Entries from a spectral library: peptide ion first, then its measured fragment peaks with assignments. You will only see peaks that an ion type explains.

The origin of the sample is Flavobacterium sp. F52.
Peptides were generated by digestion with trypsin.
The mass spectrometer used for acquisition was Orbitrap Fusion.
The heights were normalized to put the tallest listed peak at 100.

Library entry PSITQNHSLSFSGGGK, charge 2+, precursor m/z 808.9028
280.167|13 (b3-H2O)
318.178|9 (y4)
399.228|18 (b4)
405.214|35 (y5)
433.210|10 (b8^2)
552.275|19 (y6)
639.312|19 (y7)
660.321|17 (y13^2)
716.863|38 (y14^2)
751.365|15 (y15-H2O^2)
751.873|24 (y15-NH3^2)
752.397|12 (y8)
778.392|49 (b7)
799.895|69 (precursor-H2O^2)
800.397|100 (precursor-NH3^2)
839.423|25 (y9)
848.386|10 (b8-NH3)
976.495|19 (y10)
1090.532|11 (y11)
Conf.: 0.99